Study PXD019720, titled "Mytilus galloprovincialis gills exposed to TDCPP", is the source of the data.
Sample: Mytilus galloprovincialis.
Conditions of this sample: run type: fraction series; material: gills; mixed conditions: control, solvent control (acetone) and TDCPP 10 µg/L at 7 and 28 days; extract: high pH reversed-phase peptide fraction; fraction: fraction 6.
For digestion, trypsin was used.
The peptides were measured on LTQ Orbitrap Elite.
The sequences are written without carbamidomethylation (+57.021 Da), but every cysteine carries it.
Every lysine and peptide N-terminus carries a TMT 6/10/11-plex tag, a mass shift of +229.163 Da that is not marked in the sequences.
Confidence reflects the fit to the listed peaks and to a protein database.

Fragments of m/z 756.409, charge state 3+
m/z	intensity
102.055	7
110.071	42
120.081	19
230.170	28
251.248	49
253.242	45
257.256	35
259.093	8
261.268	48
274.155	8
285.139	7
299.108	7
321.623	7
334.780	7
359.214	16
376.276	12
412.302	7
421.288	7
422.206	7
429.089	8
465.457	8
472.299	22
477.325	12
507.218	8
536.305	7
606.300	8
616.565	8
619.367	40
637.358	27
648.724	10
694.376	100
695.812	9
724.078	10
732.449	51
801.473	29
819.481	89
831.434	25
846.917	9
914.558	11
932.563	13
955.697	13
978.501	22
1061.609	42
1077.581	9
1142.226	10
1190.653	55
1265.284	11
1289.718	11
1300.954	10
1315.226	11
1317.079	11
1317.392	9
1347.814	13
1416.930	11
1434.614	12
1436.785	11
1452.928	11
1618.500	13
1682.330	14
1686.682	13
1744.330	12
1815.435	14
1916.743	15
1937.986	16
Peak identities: 102.055 [imm(E)]; 110.071 [imm(H)]; 120.081 [imm(F)]; 230.170 [cleaved tag]; 259.093 [internal EE]; 359.214 [b1+]; 376.276 [y1+]; 472.299 [b2+]; 477.325 [y2+]; 619.367 [b3+]; 637.358 [y3+]; 694.376 [y4+]; 732.449 [b4+]; 801.473 [b5-H2O+]; 819.481 [b5+]; 831.434 [y5+]; 914.558 [b6-H2O+]; 932.563 [b6+]; 978.501 [y6+]; 1061.609 [b7+]; 1077.581 [y7+]; 1190.653 [b8+]; 1289.718 [b9+]; 1436.785 [b10+]
Leading candidate: ELFLSLEEVFHGCTK, probability 0.99
Modified residues: only the fixed ones
Calculated mass: 2266.2073 Da
Share of listed intensity explained: 57%
Cleavages seen: 14 of 14
Organism: Mytilus galloprovincialis
Neutral mass: 2266.205 Da
Order not shown by the fragments: none